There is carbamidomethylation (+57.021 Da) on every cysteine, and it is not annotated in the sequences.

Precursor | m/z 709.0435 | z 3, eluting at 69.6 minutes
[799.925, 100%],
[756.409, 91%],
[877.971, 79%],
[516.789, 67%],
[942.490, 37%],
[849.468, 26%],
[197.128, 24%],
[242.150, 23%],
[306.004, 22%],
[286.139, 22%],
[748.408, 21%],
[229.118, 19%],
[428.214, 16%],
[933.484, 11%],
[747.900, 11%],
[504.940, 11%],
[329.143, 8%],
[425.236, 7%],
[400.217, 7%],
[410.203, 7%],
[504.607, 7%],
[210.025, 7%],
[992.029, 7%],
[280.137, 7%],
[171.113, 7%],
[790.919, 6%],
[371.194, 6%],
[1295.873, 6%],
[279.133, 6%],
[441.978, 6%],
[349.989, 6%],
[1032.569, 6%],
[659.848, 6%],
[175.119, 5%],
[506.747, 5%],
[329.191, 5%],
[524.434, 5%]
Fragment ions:
m/z 171.113: internal AV
m/z 175.119: y1
m/z 197.128: internal PV
m/z 229.118: internal VE
m/z 242.150: b3
m/z 286.139: internal VEG
m/z 329.191: y3
m/z 371.194: b4
m/z 400.217: a5
m/z 410.203: b5-18
m/z 428.214: b5
m/z 516.789: y10(2+)
m/z 747.900: y15-17(2+)
m/z 748.408: y7
m/z 756.409: y15(2+)
m/z 790.919: y16-18(2+)
m/z 799.925: y16(2+)
m/z 849.468: y17(2+)
m/z 877.971: y18(2+)
m/z 933.484: y19-18(2+)
m/z 942.490: y19(2+)
m/z 992.029: y20(2+)
m/z 1032.569: y10
Proposed peptide: AAVEGVSPPVADGARPPPQPGR (0.90)
PTMs: none; Calculated mass: 2124.1076 Da; Precursor mass error: +0.5 ppm; Explained intensity: 85%; Bond coverage: 10 of 21; Protein match: Large ribosomal subunit protein bL21m (CHLRE_09g388550v5, A0A2K3DDN8); Location: 149-170; Protein's organism: Chlamydomonas reinhardtii; Observed mass: 2124.109 Da; Order taken from the database: P8-D12, G13-R15, P16-Q19, P20-G21

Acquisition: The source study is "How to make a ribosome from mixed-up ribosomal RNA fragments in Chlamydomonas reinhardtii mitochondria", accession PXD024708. Taxon: Chlamydomonas reinhardtii. Protein digestion was performed with trypsin. The instrument in this experiment was Q Exactive.